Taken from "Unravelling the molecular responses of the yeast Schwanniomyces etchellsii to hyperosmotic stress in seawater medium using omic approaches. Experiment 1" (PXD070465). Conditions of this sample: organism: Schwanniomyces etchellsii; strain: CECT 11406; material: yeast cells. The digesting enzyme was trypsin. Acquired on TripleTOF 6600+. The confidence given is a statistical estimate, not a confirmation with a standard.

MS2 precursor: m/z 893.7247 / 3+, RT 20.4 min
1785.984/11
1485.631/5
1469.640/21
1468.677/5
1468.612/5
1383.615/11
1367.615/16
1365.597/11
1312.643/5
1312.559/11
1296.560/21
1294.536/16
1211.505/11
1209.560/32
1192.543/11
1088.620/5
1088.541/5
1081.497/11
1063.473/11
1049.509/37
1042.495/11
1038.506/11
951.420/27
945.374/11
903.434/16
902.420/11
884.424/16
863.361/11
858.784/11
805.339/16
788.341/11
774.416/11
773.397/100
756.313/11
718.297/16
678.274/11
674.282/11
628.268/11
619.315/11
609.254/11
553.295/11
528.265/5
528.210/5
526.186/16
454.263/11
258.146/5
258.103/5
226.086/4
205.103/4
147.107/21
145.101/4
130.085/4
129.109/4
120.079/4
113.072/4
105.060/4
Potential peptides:
1. ANHEANSVQEMTASC[+57.0215]FEPGNQMVK, very likely
Chemical formula: C109H171N33O40S3 | Monoisotopic mass: 2678.1523 Da | Cleavages seen: 8 of 23 | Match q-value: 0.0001 | Order taken from the database: A1-Q9, E10-M11, F16-E17, P18-G19, N20-K24
Annotated peaks:
m/z 619.315: y5
m/z 773.397: y7 +PG
m/z 1049.509: y9 +FE
m/z 1209.560: y10 +C[+57.0215]
m/z 1296.560: y11 +S
m/z 1367.615: y12 +A
m/z 1468.677: y13 +T
m/z 951.420: b9
m/z 1211.505: b11 +EM
m/z 1312.559: b12 +T
m/z 1383.615: b13 +A
m/z 130.085: y1-NH3
m/z 884.424: y8-H2O
m/z 1294.536: b12-H2O
m/z 1365.597: b13-H2O
m/z 945.374: b17-NH3++
m/z 120.079: Imm-F